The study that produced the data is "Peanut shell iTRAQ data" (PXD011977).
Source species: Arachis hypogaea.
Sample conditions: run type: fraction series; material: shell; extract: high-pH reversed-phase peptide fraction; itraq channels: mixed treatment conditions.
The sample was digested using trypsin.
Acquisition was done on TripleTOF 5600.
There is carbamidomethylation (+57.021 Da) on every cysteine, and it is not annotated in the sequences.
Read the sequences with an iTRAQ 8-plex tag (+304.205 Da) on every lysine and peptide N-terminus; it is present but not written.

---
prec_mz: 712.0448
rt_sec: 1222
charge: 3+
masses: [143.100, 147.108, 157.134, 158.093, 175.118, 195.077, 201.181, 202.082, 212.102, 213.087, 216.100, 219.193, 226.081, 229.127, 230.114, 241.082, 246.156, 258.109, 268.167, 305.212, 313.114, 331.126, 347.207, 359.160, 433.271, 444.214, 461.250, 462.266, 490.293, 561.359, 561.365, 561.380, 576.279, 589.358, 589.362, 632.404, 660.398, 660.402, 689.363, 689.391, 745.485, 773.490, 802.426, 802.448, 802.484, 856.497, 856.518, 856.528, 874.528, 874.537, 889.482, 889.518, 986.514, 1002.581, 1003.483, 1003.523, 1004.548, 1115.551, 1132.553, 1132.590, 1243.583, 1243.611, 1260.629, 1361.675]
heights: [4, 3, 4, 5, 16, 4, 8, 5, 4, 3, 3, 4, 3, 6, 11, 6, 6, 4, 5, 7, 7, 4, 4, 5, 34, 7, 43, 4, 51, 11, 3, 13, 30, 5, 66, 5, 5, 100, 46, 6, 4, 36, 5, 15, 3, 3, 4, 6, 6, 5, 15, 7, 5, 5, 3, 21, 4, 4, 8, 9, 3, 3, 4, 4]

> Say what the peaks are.
175.118 = y1 | 246.156 = y2 | 347.207 = y3 | 461.250 = y4 | 576.279 = y5 | 689.363 = y6 | 802.448 = y7 | 889.482 = y8 | 1003.523 = y9 | 1132.553 = y10 | 1260.629 = y11 | 1361.675 = y12 | 433.271 = b1 | 490.293 = b2 | 589.362 = b3 | 660.398 = b4 | 773.490 = b5 | 874.528 = b6 | 1002.581 = b7 | 158.093 = y1-NH3 | 229.127 = y2-NH3 | 444.214 = y4-NH3 | 986.514 = y9-NH3 | 1115.551 = y10-NH3 | 1243.583 = y11-NH3 | 856.518 = b6-H2O | 561.365 = a3 | 632.404 = a4 | 202.082 = internal NS | 216.100 = internal NT | 230.114 = internal TQ | 258.109 = internal QE | 313.114 = internal ENS-H2O | 331.126 = internal ENS | 359.160 = internal TQE | 305.212 = cleaved tag

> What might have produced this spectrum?
- QGVAITQENSLLDNTAR	99%

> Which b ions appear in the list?
b1, b2, b3, b4, b5, b6 and b7.

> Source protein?
Glucose-6-phosphate isomerase (Ahy_A08g038524, A0A445BTQ1), residues 823 to 839 (not unique: other genes encoding it, 1).

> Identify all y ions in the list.
y1, y2, y3, y4, y5, y6, y7, y8, y9, y10, y11 and y12.